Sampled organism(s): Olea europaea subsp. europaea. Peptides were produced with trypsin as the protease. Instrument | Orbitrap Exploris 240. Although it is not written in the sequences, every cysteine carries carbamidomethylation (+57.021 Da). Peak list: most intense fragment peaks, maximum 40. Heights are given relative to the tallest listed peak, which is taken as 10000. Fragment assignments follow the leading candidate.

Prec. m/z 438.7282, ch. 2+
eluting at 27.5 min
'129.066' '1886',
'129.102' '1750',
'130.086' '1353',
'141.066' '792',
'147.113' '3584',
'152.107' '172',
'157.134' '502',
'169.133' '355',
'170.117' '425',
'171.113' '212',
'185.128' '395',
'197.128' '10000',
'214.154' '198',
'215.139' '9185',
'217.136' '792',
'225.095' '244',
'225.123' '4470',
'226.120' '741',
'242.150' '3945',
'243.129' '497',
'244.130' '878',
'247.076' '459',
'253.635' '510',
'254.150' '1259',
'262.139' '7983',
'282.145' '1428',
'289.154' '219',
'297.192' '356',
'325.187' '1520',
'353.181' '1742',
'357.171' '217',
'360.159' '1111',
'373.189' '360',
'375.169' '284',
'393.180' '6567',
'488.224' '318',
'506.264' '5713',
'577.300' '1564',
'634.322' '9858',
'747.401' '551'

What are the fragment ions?
147.11 (y1 +K); 262.14 (y2 +D); 393.18 (y3 +M); 506.26 (y4 +L); 253.64 (y4^2); 577.30 (y5 +A); 289.15 (y5^2); 634.32 (y6 +G); 747.40 (y7 +L); 129.10 (y1-H2O); 130.09 (y1-NH3); 244.13 (y2-H2O); 375.17 (y3-H2O); 225.12 (b2-H2O); 282.15 (b3-H2O); 353.18 (b4-H2O); 215.14 (a2); 129.07 (int(GA)); 157.13 (int(AL-CO)); 171.11 (int(LG)); 185.13 (int(AL)); 242.15 (int(LGA)); 247.08 (int(MD)); 360.16 (int(LMD)); 373.19 (int(GALM))

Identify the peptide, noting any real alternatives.
ELGALMDK, very high